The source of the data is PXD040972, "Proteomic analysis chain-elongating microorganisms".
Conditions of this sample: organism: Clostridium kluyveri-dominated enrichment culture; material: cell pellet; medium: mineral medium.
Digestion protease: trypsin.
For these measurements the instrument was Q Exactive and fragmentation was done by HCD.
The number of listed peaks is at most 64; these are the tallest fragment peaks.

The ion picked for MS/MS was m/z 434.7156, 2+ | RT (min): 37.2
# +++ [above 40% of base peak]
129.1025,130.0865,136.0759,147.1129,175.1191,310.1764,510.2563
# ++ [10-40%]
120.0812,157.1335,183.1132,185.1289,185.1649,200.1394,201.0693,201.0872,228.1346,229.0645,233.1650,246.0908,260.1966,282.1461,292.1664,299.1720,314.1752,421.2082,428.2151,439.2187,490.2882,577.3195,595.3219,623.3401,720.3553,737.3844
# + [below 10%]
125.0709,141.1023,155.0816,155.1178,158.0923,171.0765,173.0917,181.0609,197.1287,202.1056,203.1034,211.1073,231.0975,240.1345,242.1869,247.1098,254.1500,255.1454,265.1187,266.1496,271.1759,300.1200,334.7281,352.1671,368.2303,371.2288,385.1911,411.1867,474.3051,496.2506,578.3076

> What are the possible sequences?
{"MNLAEYK": "99%"}

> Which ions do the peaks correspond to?
129.1025 is y1-H2O, 130.0865 is y1-NH3, 136.0759 is immonium Y, 147.1129 is y1, 157.1335 is internal LA-CO, 173.0917 is internal AE-CO, 185.1289 is internal LA, 200.1394 is internal NL-CO, 201.0872 is internal AE, 228.1346 is internal NL, 229.0645 is b2-NH3, 246.0908 is b2, 292.1664 is y2-H2O, 299.1720 is internal NLA, 310.1764 is y2, 421.2082 is y3-H2O, 428.2151 is internal NLAE, 439.2187 is y3, 510.2563 is y4, 623.3401 is y5, 720.3553 is y6-NH3, 737.3844 is y6

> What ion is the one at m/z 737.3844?
The ion y6 accounts for m/z 737.3844: the last 6 residues (NLAEYK), charge 1+.

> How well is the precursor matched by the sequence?
The theoretical m/z is 434.7153, which gives an error of +0.7 ppm.